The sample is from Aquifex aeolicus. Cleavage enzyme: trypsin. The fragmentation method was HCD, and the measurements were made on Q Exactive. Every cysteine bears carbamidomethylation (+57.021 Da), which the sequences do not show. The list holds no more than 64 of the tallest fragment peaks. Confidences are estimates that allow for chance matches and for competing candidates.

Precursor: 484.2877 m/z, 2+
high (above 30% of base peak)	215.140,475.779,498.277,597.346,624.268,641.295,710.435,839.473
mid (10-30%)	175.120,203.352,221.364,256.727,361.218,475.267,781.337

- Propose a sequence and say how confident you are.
  KEIVHSVR
Certainty: almost certain

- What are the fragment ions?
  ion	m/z
y1	175.120
y3	361.218
parent-NH3^2	475.779
y4	498.277
y5	597.346
y6	710.435
y7	839.473

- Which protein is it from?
  Aspartate--tRNA(Asp/Asn) ligase (aspS, O67589), residues 481 to 488.

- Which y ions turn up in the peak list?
  y1, y3, y4, y5, y6 and y7.

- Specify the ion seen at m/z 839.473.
  m/z 839.473 is labelled y7, which refers to the last 7 residues (EIVHSVR), charge 1+.

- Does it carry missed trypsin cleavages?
  1; cleavage was missed after K1.